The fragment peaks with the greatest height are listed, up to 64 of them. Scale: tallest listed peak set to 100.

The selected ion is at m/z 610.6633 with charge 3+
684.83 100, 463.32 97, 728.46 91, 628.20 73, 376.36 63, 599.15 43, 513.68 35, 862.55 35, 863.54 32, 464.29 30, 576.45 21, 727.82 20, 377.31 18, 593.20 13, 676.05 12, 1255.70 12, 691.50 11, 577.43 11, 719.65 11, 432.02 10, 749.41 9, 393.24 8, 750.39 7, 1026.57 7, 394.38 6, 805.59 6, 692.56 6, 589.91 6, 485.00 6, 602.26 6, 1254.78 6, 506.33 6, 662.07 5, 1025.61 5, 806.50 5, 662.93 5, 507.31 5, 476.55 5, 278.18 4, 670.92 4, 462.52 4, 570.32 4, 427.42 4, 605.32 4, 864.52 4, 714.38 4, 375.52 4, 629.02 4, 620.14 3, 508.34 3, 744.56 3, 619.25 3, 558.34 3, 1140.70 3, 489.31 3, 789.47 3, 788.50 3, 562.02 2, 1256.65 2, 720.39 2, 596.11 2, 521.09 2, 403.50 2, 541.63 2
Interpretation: (tmt)-GTMTEIYNDLSK(tmt) (firm, 99%)
Modified residues: a TMT 6/10/11-plex tag on the N-terminus and a TMT 6/10/11-plex tag on K12 | Molecular formula: C74[13C]8H134N16[15N]2O26S | Calculated mass: 1828.9646 Da | Precursor error: +1.9 ppm | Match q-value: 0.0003 | Observed mass: 1828.968 Da | Order taken from the database: G1-E5
Ions assigned: 376.36 y1, 463.32 y2, 576.45 y3, 691.50 y4, 805.59 y5, 485.00 y6++, 749.41 b5, 862.55 b6, 432.02 b6++, 1025.61 b7, 513.68 b7++, 570.32 b8++, 1254.78 b9, 628.20 b9++, 684.83 b10++, 727.82 b11++, 788.50 y5-NH3, 377.31 y1 13C, 464.29 y2 13C, 577.43 y3 13C, 692.56 y4 13C

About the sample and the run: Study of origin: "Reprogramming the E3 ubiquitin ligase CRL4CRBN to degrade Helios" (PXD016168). Sample: Homo sapiens. Conditions of this sample: run type: fraction series; strain: Jurkat; material: cells; health: T-cell acute lymphoblastic leukemia cell line; time: 4 hours; tmt channels: vehicle (DMSO) x3, ALV1 1 µM, ALV2 1 µM; fraction: 20. Enzyme used for proteolysis: trypsin. Run on Orbitrap Fusion Lumos, fragmented with CID. Fragments were measured at unit resolution, so match them within 0.5 m/z.